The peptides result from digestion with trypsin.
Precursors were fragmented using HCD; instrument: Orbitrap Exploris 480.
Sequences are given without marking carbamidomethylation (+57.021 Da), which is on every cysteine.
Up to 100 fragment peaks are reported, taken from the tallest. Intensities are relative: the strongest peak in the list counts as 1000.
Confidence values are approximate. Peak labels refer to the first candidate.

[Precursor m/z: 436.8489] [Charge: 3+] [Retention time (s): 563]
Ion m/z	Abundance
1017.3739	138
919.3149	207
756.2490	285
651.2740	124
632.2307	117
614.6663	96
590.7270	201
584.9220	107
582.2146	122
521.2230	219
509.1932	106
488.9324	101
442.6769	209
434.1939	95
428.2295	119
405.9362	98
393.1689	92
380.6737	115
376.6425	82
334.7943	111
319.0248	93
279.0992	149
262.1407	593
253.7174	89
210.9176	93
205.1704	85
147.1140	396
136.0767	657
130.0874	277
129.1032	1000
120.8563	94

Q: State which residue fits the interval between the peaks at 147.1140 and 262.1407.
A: Observed 115.0267, residue mass 115.0269, matched to aspartate (D).

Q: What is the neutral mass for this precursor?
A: Applying (m/z − 1.00728) × 3 yields 1307.525 Da.

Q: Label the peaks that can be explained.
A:
147.11: y1 +K
262.14: y2 +D
434.19: y4 +GD
521.22: y5 +S
1017.37: y9
509.19: y9^2
590.73: y10^2 +Y
651.27: b5
129.10: y1-18
130.09: y1-17
442.68: y8-18^2
582.21: y10-17^2
279.10: internal YD
136.08: Imm-Y

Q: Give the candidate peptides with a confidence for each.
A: KYDEDHSGDDK (confidence 0.99)

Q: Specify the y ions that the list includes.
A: y1, y2, y4, y5, y9 and y10.

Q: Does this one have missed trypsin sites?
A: 1 missed, following K1.

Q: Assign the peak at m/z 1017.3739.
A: You are looking at y9 at m/z 1017.3739, which corresponds to the last 9 residues (DEDHSGDDK), charge 1+.